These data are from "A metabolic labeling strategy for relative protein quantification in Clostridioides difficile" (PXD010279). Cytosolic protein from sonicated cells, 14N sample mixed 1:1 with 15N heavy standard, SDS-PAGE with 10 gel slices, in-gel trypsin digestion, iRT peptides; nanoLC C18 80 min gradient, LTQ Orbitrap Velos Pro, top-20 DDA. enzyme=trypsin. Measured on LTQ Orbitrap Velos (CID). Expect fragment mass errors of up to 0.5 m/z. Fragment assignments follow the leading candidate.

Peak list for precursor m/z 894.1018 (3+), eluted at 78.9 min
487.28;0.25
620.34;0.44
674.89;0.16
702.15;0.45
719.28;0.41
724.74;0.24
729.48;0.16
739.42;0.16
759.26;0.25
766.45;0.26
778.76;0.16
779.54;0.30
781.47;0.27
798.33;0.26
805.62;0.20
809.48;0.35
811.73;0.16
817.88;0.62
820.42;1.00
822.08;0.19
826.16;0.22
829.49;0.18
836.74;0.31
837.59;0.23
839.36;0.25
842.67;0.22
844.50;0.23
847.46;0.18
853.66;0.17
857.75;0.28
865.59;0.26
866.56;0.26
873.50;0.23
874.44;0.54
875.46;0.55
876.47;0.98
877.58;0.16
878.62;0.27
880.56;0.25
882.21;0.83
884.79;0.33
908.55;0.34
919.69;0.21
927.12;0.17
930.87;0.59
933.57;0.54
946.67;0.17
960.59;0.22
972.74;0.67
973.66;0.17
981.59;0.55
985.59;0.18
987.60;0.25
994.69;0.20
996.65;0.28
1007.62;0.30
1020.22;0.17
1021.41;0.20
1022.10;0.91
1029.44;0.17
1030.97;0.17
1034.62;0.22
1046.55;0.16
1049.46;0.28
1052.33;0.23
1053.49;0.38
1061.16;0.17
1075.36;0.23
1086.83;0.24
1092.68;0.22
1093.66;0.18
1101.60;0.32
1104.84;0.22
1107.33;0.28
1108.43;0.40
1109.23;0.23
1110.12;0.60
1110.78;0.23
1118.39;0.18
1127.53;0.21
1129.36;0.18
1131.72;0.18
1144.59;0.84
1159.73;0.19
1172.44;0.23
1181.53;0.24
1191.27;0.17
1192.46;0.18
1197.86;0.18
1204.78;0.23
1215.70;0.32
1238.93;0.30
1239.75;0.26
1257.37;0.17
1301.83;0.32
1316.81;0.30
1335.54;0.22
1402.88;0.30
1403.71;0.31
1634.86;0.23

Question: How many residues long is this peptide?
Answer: It has 24 residues.

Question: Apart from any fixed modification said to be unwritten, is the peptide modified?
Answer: Modifications to report: none.

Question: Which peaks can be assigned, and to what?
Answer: 487.28 y4-H2O | 620.34 y5 | 719.28 y6 | 817.88 b15^2 | 820.42 y7 | 829.49 b8-H2O | 847.46 b8 | 865.59 b16-H2O^2 | 874.44 b16^2 | 930.87 b17^2 | 933.57 y8 | 960.59 b9 | 972.74 b18-H2O^2 | 981.59 b18^2 | 1022.10 b19-H2O^2 | 1030.97 b19^2 | 1046.55 y9 | 1061.16 y19^2 | 1075.36 b10 | 1191.27 y21^2 | 1335.54 b12 | 1634.86 b15

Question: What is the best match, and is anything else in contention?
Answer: LDAFLDGDIDEMIDALITVDQTEK
Confidence: 99%

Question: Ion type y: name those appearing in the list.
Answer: y5, y6, y7, y8, y9, y19 and y21.